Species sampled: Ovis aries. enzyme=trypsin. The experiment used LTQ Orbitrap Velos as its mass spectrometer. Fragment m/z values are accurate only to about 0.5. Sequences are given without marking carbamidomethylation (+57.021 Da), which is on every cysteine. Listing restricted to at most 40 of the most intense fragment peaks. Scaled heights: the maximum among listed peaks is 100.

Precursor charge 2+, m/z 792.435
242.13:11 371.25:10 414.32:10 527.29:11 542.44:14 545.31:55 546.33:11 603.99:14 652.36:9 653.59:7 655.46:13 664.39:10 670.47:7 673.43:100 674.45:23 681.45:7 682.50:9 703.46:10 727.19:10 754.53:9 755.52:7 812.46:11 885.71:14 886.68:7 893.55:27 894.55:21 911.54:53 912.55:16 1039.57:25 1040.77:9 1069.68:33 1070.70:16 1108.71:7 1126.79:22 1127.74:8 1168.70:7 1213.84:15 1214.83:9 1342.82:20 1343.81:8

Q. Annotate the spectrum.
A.
- 545.31: y5
- 673.43: y6
- 885.71: y8
- 1069.68: y10
- 1126.79: y11
- 1213.84: y12
- 1342.82: y13
- 242.13: b2
- 371.25: b3
- 812.46: b8
- 911.54: b9
- 1039.57: b10
- 527.29: y5-H2O
- 655.46: y6-H2O
- 754.53: y7-H2O
- 681.45: b7-H2O
- 893.55: b9-H2O
- 727.19: b14++ or y14-H2O++
- 546.33: y5 isotope
- 674.45: y6 isotope
- 886.68: y8 isotope
- 912.55: b9 isotope
- 1040.77: b10 isotope
- 1070.70: y10 isotope
- 1127.74: y11 isotope
- 1214.83: y12 isotope
- 1343.81: y13 isotope

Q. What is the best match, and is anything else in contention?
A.
1) LQESGPSLVKPSQTL [confident, 99%]

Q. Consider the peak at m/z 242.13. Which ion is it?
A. Peak at m/z 242.13, assigned b2: the first 2 residues (LQ), charge 1+.